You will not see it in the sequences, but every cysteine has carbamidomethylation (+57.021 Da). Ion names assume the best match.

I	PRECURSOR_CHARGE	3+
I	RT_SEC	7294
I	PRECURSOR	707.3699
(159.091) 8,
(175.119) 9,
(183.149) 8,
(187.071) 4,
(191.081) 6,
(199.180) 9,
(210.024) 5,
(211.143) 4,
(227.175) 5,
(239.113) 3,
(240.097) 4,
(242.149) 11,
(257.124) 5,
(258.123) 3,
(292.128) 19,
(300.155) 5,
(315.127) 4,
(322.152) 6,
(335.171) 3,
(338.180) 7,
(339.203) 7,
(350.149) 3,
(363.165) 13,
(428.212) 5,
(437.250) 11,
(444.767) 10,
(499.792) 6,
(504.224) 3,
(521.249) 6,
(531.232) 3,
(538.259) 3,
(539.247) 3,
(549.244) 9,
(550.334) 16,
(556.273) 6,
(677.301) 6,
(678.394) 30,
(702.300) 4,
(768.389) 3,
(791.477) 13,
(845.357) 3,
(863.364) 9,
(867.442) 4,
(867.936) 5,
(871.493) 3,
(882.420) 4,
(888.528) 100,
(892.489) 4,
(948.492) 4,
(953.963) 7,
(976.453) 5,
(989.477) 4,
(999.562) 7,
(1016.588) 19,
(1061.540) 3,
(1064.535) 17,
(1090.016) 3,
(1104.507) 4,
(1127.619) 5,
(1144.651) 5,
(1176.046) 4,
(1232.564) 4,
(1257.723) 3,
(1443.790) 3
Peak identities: 175.119 y(1) +R | 338.180 y(2) +Y | 437.250 y(3) +V | 550.334 y(4) +I | 678.394 y(5) +Q | 791.477 y(6) +L | 888.528 y(7) +P | 444.767 y(7)^2 | 1016.588 y(8) +Q | 1144.651 y(9) +Q | 1257.723 y(10) +L | 1443.790 y(12) +GE | 292.128 b(3) +SGF | 363.165 b(4) +A | 549.244 b(5) +W | 677.301 b(6) +Q | 863.364 b(8) +GE | 976.453 b(9) +L | 1104.507 b(10) +Q | 1232.564 b(11) +Q | 871.493 y(7)-NH3 | 999.562 y(8)-NH3 | 1127.619 y(9)-NH3 | 531.232 b(5)-H2O | 845.357 b(8)-H2O | 335.171 a(4) | 521.249 a(5) | 183.149 int. PL-CO | 187.071 int. GE | 211.143 int. PL | 242.149 int. LQ | 257.124 int. QQ | 258.123 int. AW | 300.155 int. GEL | 315.127 int. QGE | 339.203 int. QPL | 428.212 int. QGEL | 159.091 imm(W)
Match: SGFAWQGELQQPLQIVYR
Confidence in the match: 99%
Competing matches: none in contention
Mods: none | Formula: C98H146N26O27 | Theoretical neutral mass: 2119.0851 Da | Intensity explained: 75% | Bond coverage: 14 of 17 | Protein: Probable non-ribosomal peptide synthetase (PA2402, Q9I179) | Measured neutral mass: 2119.088 Da | Order not fixed by the main ion series: S1-F3, G7-E8

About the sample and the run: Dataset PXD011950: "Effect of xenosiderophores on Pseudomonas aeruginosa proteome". This one is from Pseudomonas aeruginosa PAO1. Recorded for this sample: strain: PAO1; material: cell lysate; medium: iron-starvation medium. The enzyme used for digestion was trypsin. The peptides were measured on Q Exactive.